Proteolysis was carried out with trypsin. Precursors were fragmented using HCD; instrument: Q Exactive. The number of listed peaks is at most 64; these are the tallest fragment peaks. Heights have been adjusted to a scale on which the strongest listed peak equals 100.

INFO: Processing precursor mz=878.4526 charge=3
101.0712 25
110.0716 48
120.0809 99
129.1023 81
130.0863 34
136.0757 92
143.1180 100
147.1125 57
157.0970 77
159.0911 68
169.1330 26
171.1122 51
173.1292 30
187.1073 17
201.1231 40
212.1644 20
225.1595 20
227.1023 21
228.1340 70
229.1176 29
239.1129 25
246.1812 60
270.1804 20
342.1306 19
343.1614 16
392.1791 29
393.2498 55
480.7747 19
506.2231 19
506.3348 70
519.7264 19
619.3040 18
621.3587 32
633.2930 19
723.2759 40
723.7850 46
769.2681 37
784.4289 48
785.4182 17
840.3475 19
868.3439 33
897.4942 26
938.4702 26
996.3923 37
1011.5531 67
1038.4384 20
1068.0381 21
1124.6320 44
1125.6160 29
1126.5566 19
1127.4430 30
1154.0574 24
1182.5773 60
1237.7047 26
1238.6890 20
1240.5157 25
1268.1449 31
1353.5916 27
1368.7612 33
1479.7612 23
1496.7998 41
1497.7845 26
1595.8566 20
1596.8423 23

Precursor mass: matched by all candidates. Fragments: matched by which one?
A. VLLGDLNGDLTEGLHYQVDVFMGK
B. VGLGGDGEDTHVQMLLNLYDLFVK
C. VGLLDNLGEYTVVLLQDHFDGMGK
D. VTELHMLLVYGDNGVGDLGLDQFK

VGLGGDGEDTHVQMLLNLYDLFVK, labeled B.

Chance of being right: 0.90
Ion assignments: 147.1125 = y1; 246.1812 = y2; 393.2498 = y3; 506.3348 = y4; 621.3587 = y5; 784.4289 = y6; 897.4942 = y7; 1011.5531 = y8; 1124.6320 = y9; 1237.7047 = y10; 1368.7612 = y11; 1496.7998 = y12; 1595.8566 = y13; 1068.0381 = y18^2; 1154.0574 = y20^2; 1182.5773 = y21^2; 157.0970 = b2; 270.1804 = b3; 1038.4384 = b11; 519.7264 = b11^2; 633.2930 = b13^2; 130.0863 = y1-NH3; 129.1023 = a2; 143.1180 = int GL-CO; 171.1122 = int GL; 201.1231 = int DL-CO; 228.1340 = int VQ; 229.1176 = int DL; 239.1129 = int TH; 343.1614 = int LGGD; 392.1791 = int LYD; 506.2231 = int NLYD; 101.0712 = Q immonium; 110.0716 = H immonium; 120.0809 = F immonium; 136.0757 = Y immonium